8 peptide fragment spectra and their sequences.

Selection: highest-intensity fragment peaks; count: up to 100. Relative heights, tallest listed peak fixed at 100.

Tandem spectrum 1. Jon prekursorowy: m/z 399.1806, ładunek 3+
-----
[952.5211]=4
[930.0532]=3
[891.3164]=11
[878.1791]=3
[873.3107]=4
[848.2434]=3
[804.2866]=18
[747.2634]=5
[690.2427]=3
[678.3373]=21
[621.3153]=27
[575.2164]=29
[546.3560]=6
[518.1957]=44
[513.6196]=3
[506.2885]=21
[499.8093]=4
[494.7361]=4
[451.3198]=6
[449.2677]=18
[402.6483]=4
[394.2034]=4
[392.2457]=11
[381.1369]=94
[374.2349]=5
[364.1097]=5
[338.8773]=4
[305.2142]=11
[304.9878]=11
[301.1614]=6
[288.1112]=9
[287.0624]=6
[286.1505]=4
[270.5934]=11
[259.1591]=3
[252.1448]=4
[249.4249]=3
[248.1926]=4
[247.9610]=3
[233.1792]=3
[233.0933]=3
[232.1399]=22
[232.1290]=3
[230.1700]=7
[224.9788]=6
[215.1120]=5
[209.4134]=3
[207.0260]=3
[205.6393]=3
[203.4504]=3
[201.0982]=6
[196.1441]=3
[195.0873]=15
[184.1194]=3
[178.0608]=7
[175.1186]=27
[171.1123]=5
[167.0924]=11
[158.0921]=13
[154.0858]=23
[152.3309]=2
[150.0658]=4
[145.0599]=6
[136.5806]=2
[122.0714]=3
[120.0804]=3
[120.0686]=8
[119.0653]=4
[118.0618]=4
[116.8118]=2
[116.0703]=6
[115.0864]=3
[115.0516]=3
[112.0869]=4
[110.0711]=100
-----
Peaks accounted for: 175.1186 y1 | 232.1399 y2 | 381.1369 y3 | 518.1957 y4 | 575.2164 y5 | 288.1112 y5 2+ | 690.2427 y6 | 747.2634 y7 | 804.2866 y8 | 402.6483 y8 2+ | 392.2457 b1 | 449.2677 b2 | 506.2885 b3 | 621.3153 b4 | 678.3373 b5 | 158.0921 y1-NH3 | 215.1120 y2-NH3 | 364.1097 y3-NH3 | 115.0516 internal-GG | 167.0924 internal-GH-CO | 195.0873 internal-GH | 207.0260 internal-C[+45.9877]G | 287.0624 internal-HC[+45.9877] | 110.0711 immonium H | 112.0869 immonium R-NH3 | 305.2142 cleaved tag
Sequence: [+304.2071]-SGGDGHC[+45.9877]GR 90%

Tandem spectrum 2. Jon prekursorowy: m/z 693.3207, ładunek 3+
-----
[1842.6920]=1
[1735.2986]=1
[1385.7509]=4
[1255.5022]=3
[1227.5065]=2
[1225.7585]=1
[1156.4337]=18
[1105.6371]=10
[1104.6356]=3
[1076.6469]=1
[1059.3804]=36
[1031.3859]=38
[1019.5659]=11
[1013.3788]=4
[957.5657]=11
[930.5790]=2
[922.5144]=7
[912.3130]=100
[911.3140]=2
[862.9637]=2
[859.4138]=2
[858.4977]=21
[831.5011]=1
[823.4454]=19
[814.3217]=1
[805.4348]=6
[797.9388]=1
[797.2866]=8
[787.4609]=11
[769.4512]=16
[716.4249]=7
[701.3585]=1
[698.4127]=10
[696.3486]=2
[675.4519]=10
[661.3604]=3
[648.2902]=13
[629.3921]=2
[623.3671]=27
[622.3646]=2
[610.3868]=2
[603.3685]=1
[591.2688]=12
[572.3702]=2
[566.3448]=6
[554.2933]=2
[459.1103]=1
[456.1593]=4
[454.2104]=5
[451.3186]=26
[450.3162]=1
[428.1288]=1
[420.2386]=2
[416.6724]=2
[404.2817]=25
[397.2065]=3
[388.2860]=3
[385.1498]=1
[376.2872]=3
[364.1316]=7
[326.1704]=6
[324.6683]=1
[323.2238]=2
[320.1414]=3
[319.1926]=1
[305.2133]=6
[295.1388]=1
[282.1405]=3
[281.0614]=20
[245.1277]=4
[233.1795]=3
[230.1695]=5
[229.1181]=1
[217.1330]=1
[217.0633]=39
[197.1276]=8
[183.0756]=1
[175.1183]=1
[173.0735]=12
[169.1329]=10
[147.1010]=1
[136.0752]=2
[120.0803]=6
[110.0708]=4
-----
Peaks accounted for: 451.3186 y1 | 566.3448 y2 | 623.3671 y3 | 823.4454 y5 | 922.5144 y6 | 1019.5659 y7 | 454.2104 b1 | 591.2688 b2 | 648.2902 b3 | 797.2866 b4 | 912.3130 b5 | 1059.3804 b6 | 1156.4337 b7 | 1255.5022 b8 | 814.3217 b12 2+ | 805.4348 y5-H2O | 1031.3859 a6 | 1227.5065 a8 | 169.1329 internal-PV-CO | 197.1276 internal-PV | 217.1330 internal-FP-CO | 229.1181 internal-VE | 245.1277 internal-FP | 326.1704 internal-PVE | 397.2065 internal-PVEA | 459.1103 internal-HGC[+45.9877]D | 110.0708 immonium H | 120.0803 immonium F | 305.2133 cleaved tag
Sequence: [+304.2071]-C[+45.9877]HGC[+45.9877]DFPVEAGDK[+304.2071] 90%

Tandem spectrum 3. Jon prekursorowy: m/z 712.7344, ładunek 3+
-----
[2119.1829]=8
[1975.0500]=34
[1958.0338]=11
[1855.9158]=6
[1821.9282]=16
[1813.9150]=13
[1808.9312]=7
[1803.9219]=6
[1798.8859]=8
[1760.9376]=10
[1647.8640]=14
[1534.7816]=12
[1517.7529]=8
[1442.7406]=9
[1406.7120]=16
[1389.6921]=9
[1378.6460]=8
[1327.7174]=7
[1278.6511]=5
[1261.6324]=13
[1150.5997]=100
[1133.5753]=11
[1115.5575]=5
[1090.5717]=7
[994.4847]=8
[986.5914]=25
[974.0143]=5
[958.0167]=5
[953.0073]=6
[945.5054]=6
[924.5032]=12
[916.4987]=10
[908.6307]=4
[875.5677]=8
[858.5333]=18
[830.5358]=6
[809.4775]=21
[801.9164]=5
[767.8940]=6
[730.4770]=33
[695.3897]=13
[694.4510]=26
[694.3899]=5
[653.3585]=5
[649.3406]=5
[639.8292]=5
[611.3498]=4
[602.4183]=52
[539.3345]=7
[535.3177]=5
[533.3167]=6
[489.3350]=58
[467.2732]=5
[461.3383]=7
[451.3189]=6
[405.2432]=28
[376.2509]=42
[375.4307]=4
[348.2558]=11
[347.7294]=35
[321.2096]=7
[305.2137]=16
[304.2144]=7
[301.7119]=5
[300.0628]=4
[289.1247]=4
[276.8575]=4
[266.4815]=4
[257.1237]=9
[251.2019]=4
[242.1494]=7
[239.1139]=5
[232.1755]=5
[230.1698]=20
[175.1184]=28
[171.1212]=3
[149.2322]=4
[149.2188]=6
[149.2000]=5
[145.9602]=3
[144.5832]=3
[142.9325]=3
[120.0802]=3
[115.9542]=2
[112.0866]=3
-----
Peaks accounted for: 175.1184 y1 | 304.2144 y2 2+ | 694.4510 y3 | 347.7294 y3 2+ | 809.4775 y4 | 405.2432 y4 2+ | 924.5032 y5 | 1150.5997 y7 | 1278.6511 y8 | 639.8292 y8 2+ | 1406.7120 y9 | 1534.7816 y10 | 767.8940 y10 2+ | 1647.8640 y11 | 1760.9376 y12 | 376.2509 b1 | 489.3350 b2 | 602.4183 b3 | 730.4770 b4 | 858.5333 b5 | 986.5914 b6 | 1327.7174 b9 | 1442.7406 b10 | 1133.5753 y7-NH3 | 1261.6324 y8-NH3 | 1389.6921 y9-NH3 | 1517.7529 y10-NH3 | 348.2558 a1 | 461.3383 a2 | 830.5358 a5 | 242.1494 internal-LQ | 257.1237 internal-QQ | 112.0866 immonium R-NH3 | 305.2137 cleaved tag
Sequence: (tmtpro)-ALLQQQPEDDSK(tmtpro)R 99%
Monoisotopic mass: 2135.1832 Da | Share of listed intensity explained: 66% | Backbone bonds with an ion: 11 of 12 | Order taken from the database: P7-E8

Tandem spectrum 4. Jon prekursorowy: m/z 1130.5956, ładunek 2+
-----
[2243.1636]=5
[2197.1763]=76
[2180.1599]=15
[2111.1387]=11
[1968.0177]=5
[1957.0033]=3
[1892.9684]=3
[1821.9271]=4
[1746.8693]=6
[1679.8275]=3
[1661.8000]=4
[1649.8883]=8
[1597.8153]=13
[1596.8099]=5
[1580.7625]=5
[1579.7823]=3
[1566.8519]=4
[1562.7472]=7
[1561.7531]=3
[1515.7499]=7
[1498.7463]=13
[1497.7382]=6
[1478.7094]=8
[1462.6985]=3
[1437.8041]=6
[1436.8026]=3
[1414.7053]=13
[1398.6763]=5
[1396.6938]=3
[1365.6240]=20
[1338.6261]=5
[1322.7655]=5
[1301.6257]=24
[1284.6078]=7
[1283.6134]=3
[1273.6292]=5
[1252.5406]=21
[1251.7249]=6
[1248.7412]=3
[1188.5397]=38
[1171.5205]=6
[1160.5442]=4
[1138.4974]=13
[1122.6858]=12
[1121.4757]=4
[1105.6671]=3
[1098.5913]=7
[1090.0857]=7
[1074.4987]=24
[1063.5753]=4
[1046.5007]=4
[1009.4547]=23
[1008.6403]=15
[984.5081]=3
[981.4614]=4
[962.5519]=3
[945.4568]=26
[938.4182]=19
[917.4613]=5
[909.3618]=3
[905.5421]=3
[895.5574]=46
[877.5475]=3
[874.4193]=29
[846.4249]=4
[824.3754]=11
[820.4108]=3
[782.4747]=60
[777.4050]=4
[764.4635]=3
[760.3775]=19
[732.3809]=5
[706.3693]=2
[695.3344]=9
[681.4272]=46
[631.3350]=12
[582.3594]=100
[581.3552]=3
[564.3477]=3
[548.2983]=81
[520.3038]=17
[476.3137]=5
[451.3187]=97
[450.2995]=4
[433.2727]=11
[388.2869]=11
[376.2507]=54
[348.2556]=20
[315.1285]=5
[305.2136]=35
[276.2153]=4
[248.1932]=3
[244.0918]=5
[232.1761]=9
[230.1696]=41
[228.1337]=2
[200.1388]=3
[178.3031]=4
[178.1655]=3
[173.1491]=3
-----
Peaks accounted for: 451.3187 y1 | 582.3594 y2 | 681.4272 y3 | 782.4747 y4 | 895.5574 y5 | 1008.6403 y6 | 1122.6858 y7 | 1251.7249 y8 | 1322.7655 y9 | 1436.8026 y10 | 376.2507 b1 | 433.2727 b2 | 548.2983 b3 | 695.3344 b4 | 824.3754 b5 | 938.4182 b6 | 1009.4547 b7 | 1138.4974 b8 | 1252.5406 b9 | 1365.6240 b10 | 1478.7094 b11 | 564.3477 y2-H2O | 764.4635 y4-H2O | 877.5475 y5-H2O | 1105.6671 y7-NH3 | 631.3350 b4-CH4SO | 760.3775 b5-CH4SO | 874.4193 b6-CH4SO | 945.4568 b7-CH4SO | 1074.4987 b8-CH4SO | 1121.4757 b8-NH3 | 1188.5397 b9-CH4SO | 1301.6257 b10-CH4SO | 1414.7053 b11-CH4SO | 1515.7499 b12-CH4SO | 1561.7531 b12-H2O | 1661.8000 b13-NH3 | 348.2556 a1 | 520.3038 a3 | 981.4614 a7 | 1098.5913 precursor-CH4SO 2+ | 200.1388 internal-NI-CO | 228.1337 internal-NI | 244.0918 internal-EN | 315.1285 internal-ENA | 305.2136 cleaved tag
Sequence: (tmtpro)-AGDM(ox)ENAENILTVMK(tmtpro) 99%
Monoisotopic mass: 2259.1736 Da | Share of listed intensity explained: 72% | Backbone bonds with an ion: 14 of 14 | Order taken from the database: none

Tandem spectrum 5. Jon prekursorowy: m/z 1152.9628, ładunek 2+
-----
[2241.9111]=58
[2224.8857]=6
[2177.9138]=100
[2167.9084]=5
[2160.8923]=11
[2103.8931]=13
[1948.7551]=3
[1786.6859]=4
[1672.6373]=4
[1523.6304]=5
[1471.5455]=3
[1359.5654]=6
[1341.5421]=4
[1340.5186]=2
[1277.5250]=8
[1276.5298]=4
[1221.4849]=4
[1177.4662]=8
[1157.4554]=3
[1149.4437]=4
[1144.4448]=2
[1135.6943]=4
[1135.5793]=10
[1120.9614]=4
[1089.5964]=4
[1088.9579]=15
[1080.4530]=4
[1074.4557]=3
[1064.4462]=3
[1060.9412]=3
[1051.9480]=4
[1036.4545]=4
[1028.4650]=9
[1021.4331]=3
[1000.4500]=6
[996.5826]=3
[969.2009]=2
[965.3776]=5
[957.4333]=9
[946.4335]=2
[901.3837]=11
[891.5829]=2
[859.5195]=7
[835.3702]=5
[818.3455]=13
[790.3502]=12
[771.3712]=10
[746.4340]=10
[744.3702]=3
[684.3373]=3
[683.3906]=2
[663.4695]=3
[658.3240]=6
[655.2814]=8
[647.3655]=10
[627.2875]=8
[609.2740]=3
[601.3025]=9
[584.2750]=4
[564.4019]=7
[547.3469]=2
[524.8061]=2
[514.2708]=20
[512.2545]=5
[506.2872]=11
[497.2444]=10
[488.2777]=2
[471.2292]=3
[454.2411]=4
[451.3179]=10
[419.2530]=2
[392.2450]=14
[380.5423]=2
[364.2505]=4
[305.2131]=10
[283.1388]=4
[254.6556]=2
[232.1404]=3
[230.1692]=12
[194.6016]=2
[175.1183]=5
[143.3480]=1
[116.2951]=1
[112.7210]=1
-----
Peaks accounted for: 175.1183 y1 | 232.1404 y2 | 514.2708 y5 | 601.3025 y6 | 835.3702 y8 | 1021.4331 y10 | 392.2450 b1 | 506.2872 b2 | 655.2814 b3 | 818.3455 b4 | 965.3776 b5 | 1064.4462 b6 | 497.2444 y5-NH3 | 584.2750 y6-NH3 | 684.3373 y7-CH4SO | 771.3712 y8-CH4SO | 957.4333 y10-CH4SO | 1028.4650 y11-CH4SO | 1074.4557 y11-H2O | 1177.4662 y12-CH4SO | 1276.5298 y13-CH4SO | 488.2777 b2-H2O | 901.3837 b5-CH4SO | 1000.4500 b6-CH4SO | 1149.4437 b7-CH4SO | 364.2505 a1 | 627.2875 a3 | 790.3502 a4 | 1036.4545 a6 | 1120.9614 precursor-CH4SO 2+ | 1144.4448 precursor-NH3 2+ | 283.1388 internal-PGQ | 305.2131 cleaved tag
Sequence: [+304.2071]-SNC[+45.9877]YM[+15.9949]VC[+45.9877]AGESM[+15.9949]SPGQGR 90%

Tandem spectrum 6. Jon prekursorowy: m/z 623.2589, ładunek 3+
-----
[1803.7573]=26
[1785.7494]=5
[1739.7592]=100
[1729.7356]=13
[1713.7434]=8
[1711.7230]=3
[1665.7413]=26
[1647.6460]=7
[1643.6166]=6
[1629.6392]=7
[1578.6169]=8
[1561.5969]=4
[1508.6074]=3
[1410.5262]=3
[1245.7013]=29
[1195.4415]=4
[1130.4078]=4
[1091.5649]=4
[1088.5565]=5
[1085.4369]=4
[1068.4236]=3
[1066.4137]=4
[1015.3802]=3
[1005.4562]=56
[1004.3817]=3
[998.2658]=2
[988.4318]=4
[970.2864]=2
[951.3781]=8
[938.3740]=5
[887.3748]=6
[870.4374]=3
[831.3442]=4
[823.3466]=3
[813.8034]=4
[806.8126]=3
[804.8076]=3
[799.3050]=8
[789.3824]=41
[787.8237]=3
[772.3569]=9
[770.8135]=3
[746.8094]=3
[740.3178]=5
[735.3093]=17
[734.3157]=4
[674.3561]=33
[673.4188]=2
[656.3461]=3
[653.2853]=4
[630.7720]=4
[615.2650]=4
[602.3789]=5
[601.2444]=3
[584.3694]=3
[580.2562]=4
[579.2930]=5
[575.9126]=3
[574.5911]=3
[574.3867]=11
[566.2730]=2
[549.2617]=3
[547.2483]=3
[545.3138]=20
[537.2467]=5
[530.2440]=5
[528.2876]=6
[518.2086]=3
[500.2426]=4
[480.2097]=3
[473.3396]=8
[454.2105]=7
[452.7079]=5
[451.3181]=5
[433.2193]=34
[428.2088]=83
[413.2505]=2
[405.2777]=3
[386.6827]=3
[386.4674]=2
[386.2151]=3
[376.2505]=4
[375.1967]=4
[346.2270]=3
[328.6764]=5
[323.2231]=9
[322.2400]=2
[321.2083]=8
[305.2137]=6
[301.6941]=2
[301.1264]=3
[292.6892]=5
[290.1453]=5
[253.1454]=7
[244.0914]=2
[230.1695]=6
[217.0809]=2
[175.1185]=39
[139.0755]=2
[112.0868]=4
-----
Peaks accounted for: 175.1185 y1 | 290.1453 y2 | 545.3138 y4 | 674.3561 y5 | 789.3824 y6 | 452.7079 y7 2+ | 1005.4562 y8 | 454.2105 b1 | 601.2444 b2 | 1578.6169 b10 | 528.2876 y4-NH3 | 656.3461 y5-H2O | 328.6764 y5-H2O 2+ | 772.3569 y6-NH3 | 386.6827 y6-NH3 2+ | 887.3748 y7-NH3 | 988.4318 y8-NH3 | 537.2467 b2-CH4SO | 799.3050 b4-CH4SO | 1015.3802 b6-CH4SO | 1130.4078 b7-CH4SO | 1561.5969 b10-NH3 | 1629.6392 b11-CH4SO | 500.2426 internal-DEVR | 112.0868 immonium R-NH3 | 305.2137 cleaved tag
Sequence: [+304.2071]-C[+45.9877]M[+15.9949]M[+15.9949]DTDDEVRDR 90%

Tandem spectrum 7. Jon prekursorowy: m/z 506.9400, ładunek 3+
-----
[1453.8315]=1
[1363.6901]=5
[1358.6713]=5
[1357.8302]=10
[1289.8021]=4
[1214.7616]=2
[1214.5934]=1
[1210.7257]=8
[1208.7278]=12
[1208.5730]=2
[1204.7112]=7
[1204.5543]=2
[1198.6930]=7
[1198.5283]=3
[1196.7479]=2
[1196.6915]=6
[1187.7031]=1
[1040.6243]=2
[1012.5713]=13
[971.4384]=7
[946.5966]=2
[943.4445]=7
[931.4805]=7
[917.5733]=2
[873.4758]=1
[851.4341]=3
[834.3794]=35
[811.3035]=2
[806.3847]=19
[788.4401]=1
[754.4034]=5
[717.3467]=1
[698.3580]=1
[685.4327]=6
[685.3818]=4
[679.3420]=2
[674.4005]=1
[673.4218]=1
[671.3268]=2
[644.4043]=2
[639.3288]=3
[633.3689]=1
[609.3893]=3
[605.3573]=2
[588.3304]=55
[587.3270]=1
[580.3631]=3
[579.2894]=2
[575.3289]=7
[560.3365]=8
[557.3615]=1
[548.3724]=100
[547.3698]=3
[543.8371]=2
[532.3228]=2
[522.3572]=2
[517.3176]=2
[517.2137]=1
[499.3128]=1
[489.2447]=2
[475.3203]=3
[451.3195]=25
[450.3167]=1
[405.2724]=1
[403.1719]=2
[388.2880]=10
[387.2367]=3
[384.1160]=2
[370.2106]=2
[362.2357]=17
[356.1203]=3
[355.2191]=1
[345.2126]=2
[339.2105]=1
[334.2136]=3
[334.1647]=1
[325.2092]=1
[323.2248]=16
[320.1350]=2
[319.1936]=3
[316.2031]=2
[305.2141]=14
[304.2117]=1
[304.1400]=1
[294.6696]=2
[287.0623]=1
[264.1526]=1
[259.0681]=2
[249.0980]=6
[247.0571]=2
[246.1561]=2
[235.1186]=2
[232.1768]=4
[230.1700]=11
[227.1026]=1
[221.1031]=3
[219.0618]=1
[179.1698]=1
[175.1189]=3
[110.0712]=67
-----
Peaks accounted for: 451.3195 y1 | 548.3724 y2 | 685.4327 y3 | 931.4805 y5 | 579.2894 y7 2+ | 362.2357 b1 | 588.3304 b3 | 685.3818 b4 | 834.3794 b5 | 971.4384 b6 | 560.3365 a3 | 806.3847 a5 | 943.4445 a6 | 219.0618 internal-PC[+45.9877]-CO | 227.1026 internal-PE | 235.1186 internal-HP | 247.0571 internal-PC[+45.9877] | 259.0681 internal-C[+45.9877]H-CO | 287.0623 internal-C[+45.9877]H | 384.1160 internal-PC[+45.9877]H | 110.0712 immonium H | 305.2141 cleaved tag
Sequence: [+304.2071]-GPEPC[+45.9877]HPK[+304.2071] 90%

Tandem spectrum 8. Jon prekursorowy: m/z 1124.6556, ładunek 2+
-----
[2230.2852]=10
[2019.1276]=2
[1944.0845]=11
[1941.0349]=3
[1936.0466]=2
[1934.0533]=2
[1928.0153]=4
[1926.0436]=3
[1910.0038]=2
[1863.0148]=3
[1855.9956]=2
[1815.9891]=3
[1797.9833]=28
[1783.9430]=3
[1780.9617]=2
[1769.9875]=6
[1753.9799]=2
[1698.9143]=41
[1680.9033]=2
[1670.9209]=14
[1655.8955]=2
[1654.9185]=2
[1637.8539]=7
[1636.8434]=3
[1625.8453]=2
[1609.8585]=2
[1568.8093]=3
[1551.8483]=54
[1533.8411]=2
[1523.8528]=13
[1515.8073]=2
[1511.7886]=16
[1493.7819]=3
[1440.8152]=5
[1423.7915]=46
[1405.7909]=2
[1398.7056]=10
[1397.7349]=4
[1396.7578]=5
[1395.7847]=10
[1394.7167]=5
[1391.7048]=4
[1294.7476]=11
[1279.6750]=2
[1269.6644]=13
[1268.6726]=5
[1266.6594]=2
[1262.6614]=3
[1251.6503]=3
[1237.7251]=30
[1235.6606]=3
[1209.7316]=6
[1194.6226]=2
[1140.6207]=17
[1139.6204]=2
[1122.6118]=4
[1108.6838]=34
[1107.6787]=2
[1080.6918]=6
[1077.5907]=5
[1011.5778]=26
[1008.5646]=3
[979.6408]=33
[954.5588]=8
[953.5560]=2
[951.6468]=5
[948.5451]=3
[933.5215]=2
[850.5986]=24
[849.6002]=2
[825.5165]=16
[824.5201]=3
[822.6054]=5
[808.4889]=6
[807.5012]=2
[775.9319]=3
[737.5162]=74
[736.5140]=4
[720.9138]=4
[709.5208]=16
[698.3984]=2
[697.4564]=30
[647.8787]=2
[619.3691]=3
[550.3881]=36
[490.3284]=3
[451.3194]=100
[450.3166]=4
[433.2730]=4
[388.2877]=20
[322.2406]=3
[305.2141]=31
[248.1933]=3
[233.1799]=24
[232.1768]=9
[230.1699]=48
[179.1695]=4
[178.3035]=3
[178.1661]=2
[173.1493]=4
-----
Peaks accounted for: 451.3194 y1 | 550.3881 y2 | 697.4564 y3 | 825.5165 y4 | 954.5588 y5 | 1011.5778 y6 | 1140.6207 y7 | 1269.6644 y8 | 1398.7056 y9 | 1511.7886 y10 | 737.5162 b1 | 850.5986 b2 | 979.6408 b3 | 1108.6838 b4 | 1237.7251 b5 | 619.3691 b5 2+ | 1294.7476 b6 | 647.8787 b6 2+ | 1423.7915 b7 | 1551.8483 b8 | 1698.9143 b9 | 1797.9833 b10 | 807.5012 y4-H2O | 808.4889 y4-NH3 | 1122.6118 y7-H2O | 1251.6503 y8-H2O | 1493.7819 y10-H2O | 1405.7909 b7-H2O | 1533.8411 b8-H2O | 1680.9033 b9-H2O | 1780.9617 b10-NH3 | 709.5208 a1 | 822.6054 a2 | 951.6468 a3 | 1080.6918 a4 | 1209.7316 a5 | 1523.8528 a8 | 1670.9209 a9 | 1769.9875 a10 | 305.2141 cleaved tag
Sequence: (tmtpro)-K(tmtpro)LEEEGEQFVK(tmtpro) 99%
Monoisotopic mass: 2247.2932 Da | Share of listed intensity explained: 73% | Backbone bonds with an ion: 10 of 10 | Order taken from the database: none

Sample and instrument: The specimen is from Mus musculus. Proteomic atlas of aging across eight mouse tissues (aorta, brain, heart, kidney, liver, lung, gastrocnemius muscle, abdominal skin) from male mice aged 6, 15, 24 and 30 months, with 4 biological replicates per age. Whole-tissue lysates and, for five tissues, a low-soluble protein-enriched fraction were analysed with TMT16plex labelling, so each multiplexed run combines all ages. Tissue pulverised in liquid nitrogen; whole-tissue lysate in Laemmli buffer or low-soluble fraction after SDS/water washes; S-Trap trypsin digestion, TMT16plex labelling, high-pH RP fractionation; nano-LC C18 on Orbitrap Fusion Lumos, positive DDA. Proteins were proteolysed with trypsin. Spectra were acquired on Orbitrap Fusion Lumos.